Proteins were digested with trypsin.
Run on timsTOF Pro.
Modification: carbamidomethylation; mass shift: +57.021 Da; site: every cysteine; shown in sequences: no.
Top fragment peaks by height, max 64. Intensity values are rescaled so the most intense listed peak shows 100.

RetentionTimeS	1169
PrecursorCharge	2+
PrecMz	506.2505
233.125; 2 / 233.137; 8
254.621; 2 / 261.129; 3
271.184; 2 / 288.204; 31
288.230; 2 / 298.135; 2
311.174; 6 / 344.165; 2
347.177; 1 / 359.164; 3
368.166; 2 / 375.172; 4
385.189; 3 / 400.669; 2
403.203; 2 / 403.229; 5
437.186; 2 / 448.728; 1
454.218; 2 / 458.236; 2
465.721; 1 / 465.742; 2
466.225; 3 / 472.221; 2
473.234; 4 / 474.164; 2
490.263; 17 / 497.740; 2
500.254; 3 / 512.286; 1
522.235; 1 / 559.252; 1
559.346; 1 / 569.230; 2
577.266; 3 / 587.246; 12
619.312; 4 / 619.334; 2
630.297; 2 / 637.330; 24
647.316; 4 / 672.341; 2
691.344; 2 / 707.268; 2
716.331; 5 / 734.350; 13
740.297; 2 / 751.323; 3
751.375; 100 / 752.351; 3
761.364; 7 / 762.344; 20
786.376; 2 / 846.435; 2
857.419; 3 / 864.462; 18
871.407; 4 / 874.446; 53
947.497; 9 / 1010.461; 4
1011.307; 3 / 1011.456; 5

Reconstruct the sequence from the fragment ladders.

Neutral precursor mass: 1010.486 Da, from m/z 506.2505 at charge 2+.

y series, reading in from the C-terminus, initial value water plus a proton (19.018):
y2 288.204: +269.186 = perhaps L/I + R (order unknown)
y3 403.229: +115.025 = D
y4 490.263: +87.034 = S
y5 637.330: +147.067 = F
y6 751.375: +114.045 = N
y7 864.462: +113.087 = L/I
How far from the last y ion to MH+? 147.03 = M(+15.99)

b series, N-terminal residue first, counted from a proton (1.007):
b2 261.129: +260.122 = perhaps L/I + M(+15.99), or P + Y (order unknown)
b3 375.172: +114.043 = N
b4 522.235: +147.063 = F

From these steps alone: M(+15.99)LNFSD[269.186 Da]. Leu and Ile weigh the same, so both are written L.

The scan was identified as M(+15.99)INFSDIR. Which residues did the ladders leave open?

269.186 = IR (calculated 269.185)
Total: 1010.486 Da calculated, 1010.486 Da from the precursor.

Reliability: confident, 99%
Fragment assignments:
  288.204 y2
  403.229 y3
  490.263 y4
  637.330 y5
  751.375 y6
  864.462 y7
  261.129 b2
  375.172 b3
  522.235 b4
  473.234 y4-NH3
  619.312 y5-H2O
  734.350 y6-NH3
  846.435 y7-H2O
  311.174 b3-CH4SO
  707.268 b6-NH3
  347.177 a3
  497.740 p-NH3++